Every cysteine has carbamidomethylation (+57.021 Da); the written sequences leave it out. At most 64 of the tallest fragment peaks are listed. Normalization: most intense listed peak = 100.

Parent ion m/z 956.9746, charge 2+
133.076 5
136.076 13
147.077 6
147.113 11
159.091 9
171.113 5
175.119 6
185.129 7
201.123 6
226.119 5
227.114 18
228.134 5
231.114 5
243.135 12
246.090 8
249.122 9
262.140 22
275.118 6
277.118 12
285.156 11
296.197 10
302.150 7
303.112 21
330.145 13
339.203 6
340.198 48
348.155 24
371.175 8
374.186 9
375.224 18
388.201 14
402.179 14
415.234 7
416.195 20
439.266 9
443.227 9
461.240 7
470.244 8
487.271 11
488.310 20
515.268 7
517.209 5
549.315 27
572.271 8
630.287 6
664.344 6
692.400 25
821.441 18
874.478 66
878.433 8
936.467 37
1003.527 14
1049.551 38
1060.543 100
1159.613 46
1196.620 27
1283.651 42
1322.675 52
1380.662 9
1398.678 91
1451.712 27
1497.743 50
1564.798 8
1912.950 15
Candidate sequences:
1. LGGGMVDSFLDEGFLLDK: almost certain
Calculated mass: 1911.9288 Da | Mass error: +3.0 ppm | Matched intensity: 43% | Order not fixed by the main ion series: L1-G2, G13-F14
Matched peaks:
- y1, 147.113
- b2, 171.113
- b3, 228.134
- internal GGM, 246.090
- y2, 262.140
- b4, 285.156
- internal GGGM, 303.112
- y3, 375.224
- a5, 388.201
- b5, 416.195
- a6, 487.271
- y4, 488.310
- b6, 515.268
- b7, 630.287
- y6, 692.400
- y7, 821.441
- y8, 936.467
- y9, 1049.551
- y10, 1196.620
- y11, 1283.651
- y12-H2O, 1380.662
- y12, 1398.678
- y13, 1497.743

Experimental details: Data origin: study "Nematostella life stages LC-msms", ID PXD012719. Organism of origin: Nematostella vectensis. Proteolysis: trypsin. Run on Q Exactive. The peak lists were processed by MaxQuant, which moves fragments of known charge to their 1+ m/z.